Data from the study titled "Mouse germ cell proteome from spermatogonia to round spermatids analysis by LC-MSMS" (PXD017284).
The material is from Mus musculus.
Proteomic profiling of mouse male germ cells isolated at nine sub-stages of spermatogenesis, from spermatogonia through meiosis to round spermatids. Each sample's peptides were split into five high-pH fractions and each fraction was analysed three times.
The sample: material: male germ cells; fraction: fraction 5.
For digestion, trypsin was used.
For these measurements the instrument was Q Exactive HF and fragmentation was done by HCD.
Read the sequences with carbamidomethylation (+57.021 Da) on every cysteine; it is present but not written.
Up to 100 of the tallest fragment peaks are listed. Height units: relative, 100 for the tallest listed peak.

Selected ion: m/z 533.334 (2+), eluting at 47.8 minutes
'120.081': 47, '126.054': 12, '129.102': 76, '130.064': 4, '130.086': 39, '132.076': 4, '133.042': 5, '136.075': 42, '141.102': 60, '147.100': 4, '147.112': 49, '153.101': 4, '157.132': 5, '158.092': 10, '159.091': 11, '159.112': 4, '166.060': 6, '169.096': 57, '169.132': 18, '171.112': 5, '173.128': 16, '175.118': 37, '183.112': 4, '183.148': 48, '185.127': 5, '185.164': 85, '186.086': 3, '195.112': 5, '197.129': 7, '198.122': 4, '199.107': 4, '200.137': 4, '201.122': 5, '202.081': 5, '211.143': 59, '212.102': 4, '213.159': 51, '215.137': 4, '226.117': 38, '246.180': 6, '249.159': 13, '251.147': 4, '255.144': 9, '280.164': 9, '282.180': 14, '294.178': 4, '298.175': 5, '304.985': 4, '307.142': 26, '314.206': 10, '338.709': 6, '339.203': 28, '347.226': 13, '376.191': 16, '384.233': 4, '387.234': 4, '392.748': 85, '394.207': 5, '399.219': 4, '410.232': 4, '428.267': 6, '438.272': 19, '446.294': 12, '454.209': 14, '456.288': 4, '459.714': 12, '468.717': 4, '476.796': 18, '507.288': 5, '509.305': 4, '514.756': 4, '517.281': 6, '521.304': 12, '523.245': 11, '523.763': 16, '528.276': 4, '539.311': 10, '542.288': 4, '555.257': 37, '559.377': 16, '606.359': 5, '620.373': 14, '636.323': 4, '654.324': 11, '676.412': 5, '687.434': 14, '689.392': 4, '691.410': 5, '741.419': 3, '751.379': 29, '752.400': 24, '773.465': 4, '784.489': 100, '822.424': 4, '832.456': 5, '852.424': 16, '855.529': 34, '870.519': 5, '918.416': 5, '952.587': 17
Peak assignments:
* 147.112 = y1
* 246.180 = y2
* 347.226 = y3
* 446.294 = y4
* 559.377 = y5
* 687.434 = y6
* 784.489 = y7
* 392.748 = y7++
* 855.529 = y8
* 428.267 = y8++
* 952.587 = y9
* 476.796 = y9++
* 211.143 = b2
* 282.180 = b3
* 507.288 = b5
* 620.373 = b6
* 129.102 = y1-H2O
* 130.086 = y1-NH3
* 384.233 = y7-NH3++
* 183.148 = a2
* 314.206 = internal-IVT
* 339.203 = internal-PQI
* 394.207 = internal-PAPQ
* 438.272 = internal-PQIV
* 606.359 = internal-PAPQIV
Best match: LPAPQIVTVK [99%]
Modified residues: none
Elemental formula: C50H88N12O13
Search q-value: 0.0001
Species: Mus musculus